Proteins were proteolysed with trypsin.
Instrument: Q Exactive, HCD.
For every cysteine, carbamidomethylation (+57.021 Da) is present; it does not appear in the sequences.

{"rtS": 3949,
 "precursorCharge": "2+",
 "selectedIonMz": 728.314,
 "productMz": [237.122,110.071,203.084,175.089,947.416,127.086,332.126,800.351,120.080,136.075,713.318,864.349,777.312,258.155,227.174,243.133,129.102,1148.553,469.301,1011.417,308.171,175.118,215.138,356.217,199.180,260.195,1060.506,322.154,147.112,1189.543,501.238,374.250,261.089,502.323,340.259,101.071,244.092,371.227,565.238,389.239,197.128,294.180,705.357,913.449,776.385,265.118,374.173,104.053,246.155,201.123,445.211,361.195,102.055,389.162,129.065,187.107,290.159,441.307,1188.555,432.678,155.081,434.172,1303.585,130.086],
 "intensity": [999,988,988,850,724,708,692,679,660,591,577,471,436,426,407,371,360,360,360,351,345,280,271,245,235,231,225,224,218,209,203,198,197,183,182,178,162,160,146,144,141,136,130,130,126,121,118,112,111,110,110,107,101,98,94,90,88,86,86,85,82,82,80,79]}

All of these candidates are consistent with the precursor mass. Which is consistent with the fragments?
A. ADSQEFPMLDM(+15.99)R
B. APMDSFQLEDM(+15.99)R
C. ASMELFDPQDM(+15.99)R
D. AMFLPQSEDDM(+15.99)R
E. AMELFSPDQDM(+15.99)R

AMELFSPDQDM(+15.99)R, labeled E. How many b and y ions match? 2 for A, 3 for B, 5 for C, 3 for D and 11 for E.

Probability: 99%
Fragment matches: 101.07 is Q immonium, 102.06 is E immonium, 104.05 is M immonium, 120.08 is F immonium, 175.09 is a2, 175.12 is y1, 203.08 is b2, 258.16 is y2-CH4SO, 322.15 is y2, 332.13 is b3, 374.17 is int. MEL, 389.16 is y6^2, 432.68 is y7^2, 445.21 is b4, 501.24 is y4-CH4SO, 565.24 is y4, 713.32 is y6-CH4SO, 777.31 is y6, 800.35 is y7-CH4SO, 864.35 is y7, 947.42 is y8-CH4SO, 1011.42 is y8, 1060.51 is y9-CH4SO, 1189.54 is y10-CH4SO